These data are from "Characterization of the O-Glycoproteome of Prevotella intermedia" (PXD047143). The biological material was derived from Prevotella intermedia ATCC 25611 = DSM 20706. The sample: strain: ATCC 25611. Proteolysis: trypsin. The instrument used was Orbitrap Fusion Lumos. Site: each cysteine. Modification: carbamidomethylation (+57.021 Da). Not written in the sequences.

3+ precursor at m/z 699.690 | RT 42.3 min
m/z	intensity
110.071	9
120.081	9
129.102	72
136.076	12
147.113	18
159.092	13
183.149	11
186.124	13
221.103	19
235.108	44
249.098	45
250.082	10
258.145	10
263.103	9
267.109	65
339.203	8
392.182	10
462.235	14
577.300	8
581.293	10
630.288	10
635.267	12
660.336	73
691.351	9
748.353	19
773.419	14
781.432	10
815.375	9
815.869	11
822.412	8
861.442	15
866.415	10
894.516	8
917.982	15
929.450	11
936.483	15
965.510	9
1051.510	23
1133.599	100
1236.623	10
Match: DFDKELIGKDYLPTWEK
Reliability: 99%
Theoretical neutral mass: 2096.0466 Da
Bonds covered: 10 of 16
Neutral mass: 2096.048 Da
Matched peaks: 147.11 [y1] | 462.24 [y3] | 660.34 [y5] | 773.42 [y6] | 936.48 [y7] | 1051.51 [y8] | 1236.62 [y10] | 917.98 [y15++] | 263.10 [b2] | 635.27 [b5] | 748.35 [b6] | 861.44 [b7] | 581.29 [b10++] | 129.10 [y1-H2O] | 258.15 [y2-H2O] | 235.11 [a2] | 186.12 [internal-GK] | 392.18 [internal-DYL] | 120.08 [Imm-F] | 136.08 [Imm-Y] | 159.09 [Imm-W]